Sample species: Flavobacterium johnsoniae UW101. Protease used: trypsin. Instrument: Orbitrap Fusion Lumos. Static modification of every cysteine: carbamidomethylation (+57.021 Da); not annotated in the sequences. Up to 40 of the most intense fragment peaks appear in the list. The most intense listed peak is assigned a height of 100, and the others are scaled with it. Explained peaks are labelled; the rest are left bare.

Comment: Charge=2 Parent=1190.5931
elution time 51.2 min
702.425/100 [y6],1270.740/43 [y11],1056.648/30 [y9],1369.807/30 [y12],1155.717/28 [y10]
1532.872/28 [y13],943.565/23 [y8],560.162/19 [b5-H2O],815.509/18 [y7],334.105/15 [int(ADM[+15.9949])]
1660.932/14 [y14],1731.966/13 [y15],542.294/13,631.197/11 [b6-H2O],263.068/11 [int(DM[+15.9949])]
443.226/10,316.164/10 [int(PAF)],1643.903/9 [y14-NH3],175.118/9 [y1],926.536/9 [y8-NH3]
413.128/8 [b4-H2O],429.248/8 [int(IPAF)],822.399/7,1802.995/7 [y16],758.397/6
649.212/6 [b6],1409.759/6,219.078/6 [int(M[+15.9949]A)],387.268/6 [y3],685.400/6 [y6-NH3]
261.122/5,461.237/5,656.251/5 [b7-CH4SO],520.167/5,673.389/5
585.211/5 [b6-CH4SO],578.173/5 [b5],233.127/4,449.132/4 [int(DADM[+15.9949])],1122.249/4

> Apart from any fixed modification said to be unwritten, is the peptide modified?
Yes. The peptide carries the following: oxidation on M5.

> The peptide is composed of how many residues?
21 amino acid residues.

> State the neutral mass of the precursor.
The expression (m/z − 1.00728) × 2 evaluates to 2379.172 Da.

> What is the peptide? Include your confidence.
EDADM[+15.9949]AAQYVDVLQIPAFLVR
Certainty: firm
Runners-up: none in contention

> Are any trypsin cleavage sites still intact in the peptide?
None were missed.

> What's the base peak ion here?
The peak at m/z 702.425 comes from y6, that is, the last 6 residues (PAFLVR), charge 1+.

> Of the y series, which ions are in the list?
y1, y3, y6, y7, y8, y9, y10, y11, y12, y13, y14, y15 and y16.